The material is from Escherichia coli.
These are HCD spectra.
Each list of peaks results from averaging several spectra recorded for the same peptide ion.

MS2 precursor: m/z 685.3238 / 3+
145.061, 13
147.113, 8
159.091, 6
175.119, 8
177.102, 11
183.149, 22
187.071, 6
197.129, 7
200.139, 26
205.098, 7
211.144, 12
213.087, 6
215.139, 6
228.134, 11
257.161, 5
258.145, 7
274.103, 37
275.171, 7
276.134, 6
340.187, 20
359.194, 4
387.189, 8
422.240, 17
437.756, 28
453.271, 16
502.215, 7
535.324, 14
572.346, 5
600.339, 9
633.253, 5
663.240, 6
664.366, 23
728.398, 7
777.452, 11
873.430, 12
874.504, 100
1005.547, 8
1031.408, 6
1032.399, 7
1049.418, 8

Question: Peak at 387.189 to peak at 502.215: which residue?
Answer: Measured gap 115.026 versus residue mass 115.027: a match to aspartate (D).

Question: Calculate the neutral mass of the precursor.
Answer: Mass (neutral) 2052.950 Da, computed as (m/z − 1.00728) × 3.

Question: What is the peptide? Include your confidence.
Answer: SGEIDMTNNSMPIELFQK - near certain, 99%

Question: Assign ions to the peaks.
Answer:
874.504 → y7
274.103 → b3
437.756 → y7²⁺
664.366 → y5
183.149 → PI-CO internal
340.187 → PIE internal
422.240 → y3
453.271 → PIEL internal
535.324 → y4
145.061 → b2
211.144 → PI internal
777.452 → y6
600.339 → PIELF internal
1049.418 → b10
1005.547 → y8
387.189 → b4
147.113 → y1
258.145 → y2-NH3
275.171 → y2
502.215 → b5
1032.399 → b10-NH3
728.398 → PIELFQ internal
1031.408 → b10-H2O
187.071 → GE internal
276.134 → FQ internal
633.253 → b6
257.161 → y2-H2O
359.194 → a4

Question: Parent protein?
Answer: Periplasmic oligopeptide-binding protein OppA (oppA, P23843), residues 264 to 281.

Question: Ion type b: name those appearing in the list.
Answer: b2, b3, b4, b5, b6 and b10.

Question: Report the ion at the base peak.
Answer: The signal at m/z 874.504 corresponds to y7, namely the last 7 residues (PIELFQK), charge 1+.

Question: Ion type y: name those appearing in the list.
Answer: y1, y2, y3, y4, y5, y6, y7 and y8.